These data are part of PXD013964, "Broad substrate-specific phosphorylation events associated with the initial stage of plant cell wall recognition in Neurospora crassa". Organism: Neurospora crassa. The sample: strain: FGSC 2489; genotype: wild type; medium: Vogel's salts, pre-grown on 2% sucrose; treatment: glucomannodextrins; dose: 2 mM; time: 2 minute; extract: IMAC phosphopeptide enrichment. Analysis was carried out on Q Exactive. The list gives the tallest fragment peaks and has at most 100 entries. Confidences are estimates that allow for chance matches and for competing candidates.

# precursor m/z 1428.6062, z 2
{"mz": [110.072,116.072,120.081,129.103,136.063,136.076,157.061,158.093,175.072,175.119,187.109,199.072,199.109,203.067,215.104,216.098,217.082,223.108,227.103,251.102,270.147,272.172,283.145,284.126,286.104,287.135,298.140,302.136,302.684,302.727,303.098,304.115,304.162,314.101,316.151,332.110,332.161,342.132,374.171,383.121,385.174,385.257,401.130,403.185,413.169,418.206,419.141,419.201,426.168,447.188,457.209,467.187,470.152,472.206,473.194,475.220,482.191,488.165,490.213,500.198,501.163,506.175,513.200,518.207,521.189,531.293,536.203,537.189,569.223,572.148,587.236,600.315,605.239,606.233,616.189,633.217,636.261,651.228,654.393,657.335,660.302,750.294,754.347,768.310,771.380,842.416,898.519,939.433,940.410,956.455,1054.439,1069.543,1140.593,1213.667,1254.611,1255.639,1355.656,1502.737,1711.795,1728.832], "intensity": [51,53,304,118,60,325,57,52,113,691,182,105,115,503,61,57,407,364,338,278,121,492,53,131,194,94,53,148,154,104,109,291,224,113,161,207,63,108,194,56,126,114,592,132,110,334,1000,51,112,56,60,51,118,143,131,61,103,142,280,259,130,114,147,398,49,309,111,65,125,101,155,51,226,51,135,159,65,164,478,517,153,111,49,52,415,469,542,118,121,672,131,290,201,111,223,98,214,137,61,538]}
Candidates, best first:
1. SDTDVSYFDPEFTNALNANGS[+79.9663]LNER (confidence 99%)
Modifications: phosphorylation on S21
Neutral mass: 2855.198 Da
Order taken from the database: S1-D2, F8-L16, A18-S21
Fragment annotation: 175.119 y1; 304.162 y2; 418.206 y3; 531.293 y4; 940.410 y8; 1054.439 y9; 203.067 b2; 304.115 b3; 419.141 b4; 518.207 b5; 605.239 b6; 768.310 b7; 158.093 y1-17; 287.135 y2-17; 600.315 y5-98; 657.335 y6-98; 771.380 y7-98; 842.416 y8-98; 956.455 y9-98; 1069.543 y10-98; 1140.593 y11-98; 1254.611 y12-98; 1355.656 y13-98; 1502.737 y14-98; 1728.832 y16-98; 286.104 b3-18; 401.130 b4-18; 500.198 b5-18; 587.236 b6-18; 750.294 b7-18; 175.072 a2; 490.213 a5; 187.109 int. VS; 199.072 int. DT-18; 199.109 int. PE-28; 215.104 int. DV; 216.098 int. TN; 217.082 int. DT; 223.108 int. SY-28; 227.103 int. PE; 251.102 int. SY; 284.126 int. DVS-18; 298.140 int. TDV-18; 302.136 int. DVS; 314.101 int. DTD-18; 316.151 int. TDV; 332.110 int. DTD; 342.132 int. DPE; 374.171 int. PEF; 403.185 int. TDVS; 426.168 int. YFD; 475.220 int. PEFT; 513.200 int. SYFD; 660.302 int. PEFTNA; 120.081 immonium F; 136.076 immonium Y; 606.233 b6 13C